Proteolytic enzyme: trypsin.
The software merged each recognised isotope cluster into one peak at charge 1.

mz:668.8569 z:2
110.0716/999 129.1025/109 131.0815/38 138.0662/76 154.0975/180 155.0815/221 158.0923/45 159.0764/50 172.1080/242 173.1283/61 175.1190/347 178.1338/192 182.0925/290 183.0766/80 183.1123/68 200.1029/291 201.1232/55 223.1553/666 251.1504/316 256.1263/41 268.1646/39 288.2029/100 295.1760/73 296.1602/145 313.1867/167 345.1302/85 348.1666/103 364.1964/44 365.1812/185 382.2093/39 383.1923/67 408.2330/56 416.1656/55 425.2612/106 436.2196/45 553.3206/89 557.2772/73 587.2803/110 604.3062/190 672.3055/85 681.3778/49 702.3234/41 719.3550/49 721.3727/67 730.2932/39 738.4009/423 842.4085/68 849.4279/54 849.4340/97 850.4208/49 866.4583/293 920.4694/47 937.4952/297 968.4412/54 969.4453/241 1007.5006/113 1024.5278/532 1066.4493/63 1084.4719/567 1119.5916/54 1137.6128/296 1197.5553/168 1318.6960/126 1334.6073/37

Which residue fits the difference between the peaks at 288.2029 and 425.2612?
The gap comes to 137.0583. The residue that fits is histidine (H), residue mass 137.0589.

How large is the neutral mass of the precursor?
From (m/z − 1.00728) × 2 we get 1335.699 Da.

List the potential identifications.
1. QALSAQGQQHLR (0.99)

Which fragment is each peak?
110.0716 (imm(H)); 131.0815 (internal-SA-CO); 158.0923 (y1-NH3); 159.0764 (internal-SA); 172.1080 (a2); 173.1283 (internal-LS-CO); 175.1190 (y1); 182.0925 (b2-H2O); 183.0766 (b2-NH3); 183.1123 (internal-LS-H2O); 200.1029 (b2); 201.1232 (internal-LS); 223.1553 (internal-HL-CO); 251.1504 (internal-HL); 288.2029 (y2); 295.1760 (b3-H2O); 296.1602 (b3-NH3); 313.1867 (b3); 382.2093 (b4-H2O); 383.1923 (b4-NH3); 408.2330 (y3-NH3); 425.2612 (y3); 553.3206 (y4); 681.3778 (y5); 721.3727 (y6-NH3); 738.4009 (y6); 849.4340 (y7-NH3); 866.4583 (y7); 920.4694 (y8-NH3); 937.4952 (y8); 1007.5006 (y9-NH3); 1024.5278 (y9); 1119.5916 (y10-H2O); 1137.6128 (y10)

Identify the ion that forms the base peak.
m/z 110.0716 is identified as imm(H), representing the immonium ion of histidine.

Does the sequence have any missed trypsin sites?
Zero missed sites.